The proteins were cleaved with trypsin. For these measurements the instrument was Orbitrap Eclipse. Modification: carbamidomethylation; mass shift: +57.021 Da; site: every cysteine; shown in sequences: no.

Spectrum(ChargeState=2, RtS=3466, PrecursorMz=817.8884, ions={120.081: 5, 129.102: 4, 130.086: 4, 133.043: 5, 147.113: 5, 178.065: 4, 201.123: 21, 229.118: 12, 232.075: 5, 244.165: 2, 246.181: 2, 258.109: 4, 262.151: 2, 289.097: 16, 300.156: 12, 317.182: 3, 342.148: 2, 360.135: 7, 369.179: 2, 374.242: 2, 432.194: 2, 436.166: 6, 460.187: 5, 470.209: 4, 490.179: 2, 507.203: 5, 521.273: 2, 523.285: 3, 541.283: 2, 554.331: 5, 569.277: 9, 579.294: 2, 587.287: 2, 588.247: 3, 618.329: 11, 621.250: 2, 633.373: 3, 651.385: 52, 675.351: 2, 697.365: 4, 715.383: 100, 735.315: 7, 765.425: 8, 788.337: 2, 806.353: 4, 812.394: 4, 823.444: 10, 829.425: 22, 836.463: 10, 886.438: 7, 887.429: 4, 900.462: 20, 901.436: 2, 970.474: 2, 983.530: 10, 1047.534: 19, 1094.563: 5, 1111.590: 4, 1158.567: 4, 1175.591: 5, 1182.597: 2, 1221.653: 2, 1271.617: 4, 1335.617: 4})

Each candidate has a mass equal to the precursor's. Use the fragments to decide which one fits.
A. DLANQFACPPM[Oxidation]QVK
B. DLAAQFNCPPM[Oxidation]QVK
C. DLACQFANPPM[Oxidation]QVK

Final answer: C, DLACQFANPPM[Oxidation]QVK. Matches (b and y ions) = 9 for A, 9 for B and 17 for C.

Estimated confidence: confident
Assigned peaks: y(1) = 147.113; y(2) = 246.181; y(3) = 374.242; y(4) = 521.273; y(5) = 618.329; y(6) = 715.383; y(7) = 829.425; y(8) = 900.462; y(9) = 1047.534; y(10) = 1175.591; y(11) = 1335.617; b(2) = 229.118; b(3) = 300.156; b(4) = 460.187; b(5) = 588.247; b(6) = 735.315; b(7) = 806.353; y(1)-H2O = 129.102; y(1)-NH3 = 130.086; y(5)-CH4SO = 554.331; y(6)-CH4SO = 651.385; y(7)-CH4SO = 765.425; y(7)-NH3 = 812.394; y(8)-CH4SO = 836.463; y(9)-CH4SO = 983.530; y(10)-CH4SO = 1111.590; y(10)-NH3 = 1158.567; y(11)-CH4SO = 1271.617; b(7)-H2O = 788.337; a(2) = 201.123; a(4) = 432.194; AC internal = 232.075; CQ internal = 289.097; PPM[Oxidation] internal = 342.148; ACQ internal = 360.135; CQF internal = 436.166; PPM[Oxidation]Q internal = 470.209; ACQF internal = 507.203; PPM[Oxidation]QV internal = 569.277; immonium F = 120.081; immonium C(cam) = 133.043